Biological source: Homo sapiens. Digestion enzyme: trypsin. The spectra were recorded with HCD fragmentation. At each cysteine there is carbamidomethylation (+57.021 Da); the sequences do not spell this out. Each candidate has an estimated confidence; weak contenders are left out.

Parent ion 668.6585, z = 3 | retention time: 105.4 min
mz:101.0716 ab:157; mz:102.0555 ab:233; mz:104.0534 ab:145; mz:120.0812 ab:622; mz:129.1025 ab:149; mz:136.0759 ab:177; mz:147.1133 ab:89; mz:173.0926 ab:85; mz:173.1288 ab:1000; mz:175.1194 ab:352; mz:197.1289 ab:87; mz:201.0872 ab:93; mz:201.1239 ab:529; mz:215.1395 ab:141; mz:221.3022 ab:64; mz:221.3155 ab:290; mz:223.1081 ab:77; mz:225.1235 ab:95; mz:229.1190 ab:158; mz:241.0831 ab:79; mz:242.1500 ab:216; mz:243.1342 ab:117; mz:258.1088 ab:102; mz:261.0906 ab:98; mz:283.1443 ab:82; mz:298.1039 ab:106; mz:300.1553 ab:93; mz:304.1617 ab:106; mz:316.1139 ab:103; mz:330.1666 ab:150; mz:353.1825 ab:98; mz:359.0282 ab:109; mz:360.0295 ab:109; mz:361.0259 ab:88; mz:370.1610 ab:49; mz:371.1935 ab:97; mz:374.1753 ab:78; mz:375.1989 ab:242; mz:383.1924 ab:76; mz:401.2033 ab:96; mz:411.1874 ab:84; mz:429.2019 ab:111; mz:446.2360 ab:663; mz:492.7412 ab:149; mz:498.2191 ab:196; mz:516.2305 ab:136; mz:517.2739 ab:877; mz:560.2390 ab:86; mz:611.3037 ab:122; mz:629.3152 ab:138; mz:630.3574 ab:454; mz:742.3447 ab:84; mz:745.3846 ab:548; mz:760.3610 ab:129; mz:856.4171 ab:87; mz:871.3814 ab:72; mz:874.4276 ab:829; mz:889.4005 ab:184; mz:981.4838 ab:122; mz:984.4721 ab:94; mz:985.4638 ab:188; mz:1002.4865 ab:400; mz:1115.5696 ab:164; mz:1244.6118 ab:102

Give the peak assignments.
y1 175.1194; y2 304.1617; y3 375.1989; y4 446.2360; y5 517.2739; y6 630.3574; y7 745.3846; y8 874.4276; y10 1115.5696; y11 1244.6118; b2 201.1239; b3 330.1666; b4 401.2033; b5 516.2305; b6 629.3152; b7 760.3610; b8 889.4005; b9 1002.4865; y8-H2O 856.4171; y9-H2O++ 492.7412; b4-H2O 383.1924; b5-H2O 498.2191; b6-H2O 611.3037; b7-H2O 742.3447; b8-H2O 871.3814; b9-H2O 984.4721; b9-NH3 985.4638; a2 173.1288; int(EA-CO) 173.0926; int(EA) 201.0872; int(LE-CO) 215.1395; int(LE-H2O) 225.1235; int(DL) 229.1190; int(LQ) 242.1500; int(LE) 243.1342; int(QE) 258.1088; int(MQ(+0.98)) 261.0906; int(EAD-H2O) 298.1039; int(ADL) 300.1553; int(EAD) 316.1139; int(Q(+0.98)LQ) 371.1935; int(LMQ(+0.98)) 374.1753; int(LEAD) 429.2019; Imm-Q 101.0716; Imm-E 102.0555; Imm-M 104.0534

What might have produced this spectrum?
1. SLEADLMQ(+0.98)LQEDLAAAER | 99%

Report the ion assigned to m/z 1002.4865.
That's b9 at m/z 1002.4865, in other words the first 9 residues (SLEADLMQL), charge 1+.

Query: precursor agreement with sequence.
The m/z should be 668.6579 in theory, so the error is +1.0 ppm.